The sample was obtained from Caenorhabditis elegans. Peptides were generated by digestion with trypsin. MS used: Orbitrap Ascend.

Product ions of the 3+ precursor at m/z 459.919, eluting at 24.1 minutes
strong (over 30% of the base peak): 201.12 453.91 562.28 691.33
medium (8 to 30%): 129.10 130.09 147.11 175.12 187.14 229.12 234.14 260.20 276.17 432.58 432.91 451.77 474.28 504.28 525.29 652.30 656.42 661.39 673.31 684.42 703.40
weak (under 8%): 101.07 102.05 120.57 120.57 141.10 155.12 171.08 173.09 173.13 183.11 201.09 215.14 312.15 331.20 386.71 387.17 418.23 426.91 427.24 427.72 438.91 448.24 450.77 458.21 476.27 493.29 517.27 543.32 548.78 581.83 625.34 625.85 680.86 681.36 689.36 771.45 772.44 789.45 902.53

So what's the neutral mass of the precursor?
1376.735 Da = 3 × (m/z − 1.00728).

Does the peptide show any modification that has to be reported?
Yep: oxidation on M4 and carbamidomethylation on K7.

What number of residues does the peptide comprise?
Length: 11 residues.

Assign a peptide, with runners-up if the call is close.
QSIM[Oxidation]LQK[Carbamidomethyl]ETVK (90%)

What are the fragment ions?
101.07 a1, 102.05 immonium E, 129.10 y1-18, 130.09 y1-17, 147.11 y1, 312.15 b3-17, 331.20 y5(2+), 386.71 y6-17(2+), 451.77 y7(2+), 453.91 prec-18(3+), 458.21 b4-18, 476.27 y4, 493.29 y8-64(2+), 525.29 y8(2+), 581.83 y9(2+), 625.34 y10(2+), 625.85 y10(2+) M+1, 661.39 y5, 789.45 y6, 902.53 y7

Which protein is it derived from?
Mitotic chromosome and X-chromosome-associated protein mix-1 (mix-1, Q09591), residues 306 to 316.